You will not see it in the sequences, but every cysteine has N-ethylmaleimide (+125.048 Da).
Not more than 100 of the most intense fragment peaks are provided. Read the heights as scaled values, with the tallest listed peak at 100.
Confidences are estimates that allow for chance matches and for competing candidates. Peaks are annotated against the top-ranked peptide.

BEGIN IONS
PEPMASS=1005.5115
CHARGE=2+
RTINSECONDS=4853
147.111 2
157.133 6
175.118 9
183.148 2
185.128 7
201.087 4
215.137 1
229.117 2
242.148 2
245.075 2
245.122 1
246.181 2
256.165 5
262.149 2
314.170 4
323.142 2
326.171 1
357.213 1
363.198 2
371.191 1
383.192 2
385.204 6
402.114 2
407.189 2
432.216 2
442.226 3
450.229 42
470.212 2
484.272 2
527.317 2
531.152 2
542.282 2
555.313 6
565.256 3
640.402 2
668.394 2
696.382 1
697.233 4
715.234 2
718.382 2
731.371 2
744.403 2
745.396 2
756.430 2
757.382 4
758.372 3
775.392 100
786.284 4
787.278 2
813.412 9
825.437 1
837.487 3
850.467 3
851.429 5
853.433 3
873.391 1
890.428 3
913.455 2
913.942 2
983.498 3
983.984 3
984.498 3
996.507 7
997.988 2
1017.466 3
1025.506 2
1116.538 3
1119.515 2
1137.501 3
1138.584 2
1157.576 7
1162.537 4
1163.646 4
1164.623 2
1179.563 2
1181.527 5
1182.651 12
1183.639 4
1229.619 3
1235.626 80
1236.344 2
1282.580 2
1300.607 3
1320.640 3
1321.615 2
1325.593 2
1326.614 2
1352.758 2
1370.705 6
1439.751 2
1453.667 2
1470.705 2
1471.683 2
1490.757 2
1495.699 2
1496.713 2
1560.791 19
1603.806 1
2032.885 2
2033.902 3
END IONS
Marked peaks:
y7	775.392
b12	1235.626
y4	450.229
b15	1560.791
y1	175.118
prec-18^2	996.507
y11	1157.576
b2	185.128
a2	157.133
b3	256.165
y7-18	757.382
y7-17	758.372
y5	565.256
y12	1320.640
b8	853.433
y2	262.149
y3	363.198
b4	407.189
LD internal	229.117
y17^2	913.455
y14	1490.757
y4-18	432.216
PAVD internal	383.192
y2-17	245.122
y8-17	873.391
DPL internal	326.171
Best hit: AIAELGIYPAVDPLDSTSR, carrying a sodium ion in place of a proton (+21.982 Da) at an undetermined site
Confidence: 0.90
Precursor neutral mass: 2009.008 Da

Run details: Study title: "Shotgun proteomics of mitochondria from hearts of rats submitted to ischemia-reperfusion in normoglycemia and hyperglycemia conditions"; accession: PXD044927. Sample from Rattus norvegicus. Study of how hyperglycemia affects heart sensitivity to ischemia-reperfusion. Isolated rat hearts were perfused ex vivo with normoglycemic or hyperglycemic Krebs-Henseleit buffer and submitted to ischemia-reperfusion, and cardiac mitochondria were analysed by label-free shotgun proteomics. Sample details: material: cardiac mitochondria; treatment: ex vivo ischemia-reperfusion; medium: hyperglycemic Krebs-Henseleit buffer. Proteins were cut into peptides with trypsin. The peptides were measured on Q Exactive HF.